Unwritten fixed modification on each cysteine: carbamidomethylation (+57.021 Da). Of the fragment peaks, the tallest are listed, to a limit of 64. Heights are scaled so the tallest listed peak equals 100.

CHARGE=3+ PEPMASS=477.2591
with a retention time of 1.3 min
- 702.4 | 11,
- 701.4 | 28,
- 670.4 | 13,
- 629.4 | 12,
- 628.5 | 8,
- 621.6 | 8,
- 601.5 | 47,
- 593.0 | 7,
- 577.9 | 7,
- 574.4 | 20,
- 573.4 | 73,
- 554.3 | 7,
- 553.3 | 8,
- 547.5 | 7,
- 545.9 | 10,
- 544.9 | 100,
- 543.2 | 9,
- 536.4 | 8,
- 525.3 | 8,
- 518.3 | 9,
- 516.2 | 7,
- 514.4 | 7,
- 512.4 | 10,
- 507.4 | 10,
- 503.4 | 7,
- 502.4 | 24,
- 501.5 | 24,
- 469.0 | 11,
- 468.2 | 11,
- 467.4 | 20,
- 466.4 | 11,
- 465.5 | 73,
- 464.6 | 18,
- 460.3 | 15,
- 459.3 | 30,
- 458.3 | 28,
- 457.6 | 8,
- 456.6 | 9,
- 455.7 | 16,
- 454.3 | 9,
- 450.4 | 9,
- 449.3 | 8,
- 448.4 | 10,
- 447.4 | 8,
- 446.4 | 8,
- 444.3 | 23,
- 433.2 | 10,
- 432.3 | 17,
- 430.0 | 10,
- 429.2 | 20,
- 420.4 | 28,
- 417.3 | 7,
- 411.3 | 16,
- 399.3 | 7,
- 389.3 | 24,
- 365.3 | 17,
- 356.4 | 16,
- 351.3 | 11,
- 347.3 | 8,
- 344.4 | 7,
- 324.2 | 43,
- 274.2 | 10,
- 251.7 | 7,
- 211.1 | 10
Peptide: EVLSNWQALLEK
Confidence: 99%
Modifications: none
Intensity explained: 47%
Bonds covered: 9 of 11
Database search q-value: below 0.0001
Observed mass: 1428.755 Da
Residues whose order the peaks leave open: E1-V2, E11-K12
Peak assignments:
- 702.4 | 11 = y6+ isotope,
- 701.4 | 28 = y6+,
- 670.4 | 13 = ?,
- 629.4 | 12 = ?,
- 628.5 | 8 = ?,
- 621.6 | 8 = ?,
- 601.5 | 47 = y10++,
- 593.0 | 7 = ?,
- 577.9 | 7 = b10++,
- 574.4 | 20 = y5+ isotope,
- 573.4 | 73 = y5+,
- 554.3 | 7 = ?,
- 553.3 | 8 = ?,
- 547.5 | 7 = ?,
- 545.9 | 10 = ?,
- 544.9 | 100 = y9++,
- 543.2 | 9 = b5+,
- 536.4 | 8 = ?,
- 525.3 | 8 = ?,
- 518.3 | 9 = ?,
- 516.2 | 7 = ?,
- 514.4 | 7 = ?,
- 512.4 | 10 = ?,
- 507.4 | 10 = ?,
- 503.4 | 7 = y4+ isotope,
- 502.4 | 24 = y4+,
- 501.5 | 24 = y8++,
- 469.0 | 11 = ?,
- 468.2 | 11 = ?,
- 467.4 | 20 = ?,
- 466.4 | 11 = ?,
- 465.5 | 73 = ?,
- 464.6 | 18 = ?,
- 460.3 | 15 = ?,
- 459.3 | 30 = ?,
- 458.3 | 28 = ?,
- 457.6 | 8 = ?,
- 456.6 | 9 = ?,
- 455.7 | 16 = ?,
- 454.3 | 9 = ?,
- 450.4 | 9 = ?,
- 449.3 | 8 = ?,
- 448.4 | 10 = ?,
- 447.4 | 8 = ?,
- 446.4 | 8 = ?,
- 444.3 | 23 = y7++,
- 433.2 | 10 = ?,
- 432.3 | 17 = ?,
- 430.0 | 10 = ?,
- 429.2 | 20 = b4+ or b7++,
- 420.4 | 28 = ?,
- 417.3 | 7 = ?,
- 411.3 | 16 = ?,
- 399.3 | 7 = ?,
- 389.3 | 24 = y3+,
- 365.3 | 17 = b6++,
- 356.4 | 16 = ?,
- 351.3 | 11 = y6++,
- 347.3 | 8 = ?,
- 344.4 | 7 = ?,
- 324.2 | 43 = b3-H2O+,
- 274.2 | 10 = ?,
- 251.7 | 7 = y4++,
- 211.1 | 10 = b2-H2O+

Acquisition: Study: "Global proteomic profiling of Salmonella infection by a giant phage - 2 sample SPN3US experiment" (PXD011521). Digestion enzyme: trypsin. The spectra were recorded on LTQ Orbitrap Velos. Fragments were measured at unit resolution, so match them within 0.5 m/z.